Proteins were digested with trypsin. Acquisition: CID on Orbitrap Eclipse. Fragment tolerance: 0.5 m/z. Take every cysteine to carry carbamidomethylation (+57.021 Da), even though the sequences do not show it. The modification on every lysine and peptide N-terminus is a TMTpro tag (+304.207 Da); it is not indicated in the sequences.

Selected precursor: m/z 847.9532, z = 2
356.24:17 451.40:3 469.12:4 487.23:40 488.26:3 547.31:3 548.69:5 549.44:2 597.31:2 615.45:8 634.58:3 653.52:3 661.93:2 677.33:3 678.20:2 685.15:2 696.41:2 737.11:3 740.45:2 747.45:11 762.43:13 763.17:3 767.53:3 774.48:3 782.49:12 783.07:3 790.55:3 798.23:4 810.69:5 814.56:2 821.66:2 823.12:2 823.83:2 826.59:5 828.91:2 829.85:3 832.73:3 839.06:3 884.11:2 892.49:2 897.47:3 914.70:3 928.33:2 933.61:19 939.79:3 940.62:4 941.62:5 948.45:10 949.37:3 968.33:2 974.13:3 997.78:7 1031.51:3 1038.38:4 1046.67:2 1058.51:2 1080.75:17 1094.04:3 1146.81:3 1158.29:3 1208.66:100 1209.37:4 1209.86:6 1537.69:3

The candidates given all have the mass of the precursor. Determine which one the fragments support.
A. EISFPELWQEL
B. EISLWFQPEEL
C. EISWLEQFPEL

Candidate B, EISLWFQPEEL.

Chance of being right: 99%
Fragment annotation: 487.23 -> y4 | 488.26 -> y4 isotope | 547.31 -> b2 | 597.31 -> y5-H2O | 615.45 -> y5 | 747.45 -> b4 | 762.43 -> y6 | 839.06 -> precursor-H2O++ | 933.61 -> b5 | 948.45 -> y7 | 949.37 -> y7 isotope | 1080.75 -> b6 | 1208.66 -> b7